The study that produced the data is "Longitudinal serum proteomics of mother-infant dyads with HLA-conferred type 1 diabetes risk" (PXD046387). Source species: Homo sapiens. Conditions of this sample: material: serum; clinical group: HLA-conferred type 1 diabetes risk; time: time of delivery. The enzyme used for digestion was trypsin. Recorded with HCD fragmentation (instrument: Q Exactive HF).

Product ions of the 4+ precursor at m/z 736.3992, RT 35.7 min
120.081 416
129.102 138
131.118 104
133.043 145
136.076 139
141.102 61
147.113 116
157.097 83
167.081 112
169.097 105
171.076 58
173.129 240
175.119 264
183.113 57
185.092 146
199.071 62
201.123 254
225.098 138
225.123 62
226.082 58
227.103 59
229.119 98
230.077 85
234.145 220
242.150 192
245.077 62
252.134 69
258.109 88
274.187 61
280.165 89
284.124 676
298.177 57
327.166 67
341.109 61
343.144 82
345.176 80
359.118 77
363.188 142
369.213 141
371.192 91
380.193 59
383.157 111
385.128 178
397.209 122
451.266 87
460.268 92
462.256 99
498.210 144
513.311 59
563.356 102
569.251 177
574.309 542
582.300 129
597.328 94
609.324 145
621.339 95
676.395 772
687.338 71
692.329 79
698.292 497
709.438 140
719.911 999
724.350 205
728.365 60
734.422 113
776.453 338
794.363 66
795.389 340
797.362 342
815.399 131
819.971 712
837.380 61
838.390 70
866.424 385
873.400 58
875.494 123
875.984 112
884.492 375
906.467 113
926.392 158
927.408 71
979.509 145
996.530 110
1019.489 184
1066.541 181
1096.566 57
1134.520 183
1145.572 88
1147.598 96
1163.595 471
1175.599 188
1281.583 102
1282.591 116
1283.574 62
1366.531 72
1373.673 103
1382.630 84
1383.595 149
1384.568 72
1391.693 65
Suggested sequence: LQELHLSSN(-nh3)GLESLSPEFLRPVPQLR
How sure: more likely than not, 70%
Neutral mass: 2941.568 Da
Peak annotations: 175.119: y1 | 513.311: y4 | 709.438: y6 | 563.356: y9^2 | 676.395: y11^2 | 451.266: y11^3 | 719.911: y12^2 | 776.453: y13^2 | 819.971: y14^2 | 884.492: y15^2 | 242.150: b2 | 371.192: b3 | 621.339: b5 | 734.422: b6 | 1175.599: b11 | 1391.693: b13 | 875.494: y15-18^2 | 875.984: y15-17^2 | 1096.566: y20-17^2 | 225.123: b2-17 | 1373.673: b13-18 | 687.338: b13-18^2 | 280.165: int LSP-18 | 298.177: int LSP | 380.193: int ELH | 120.081: immonium F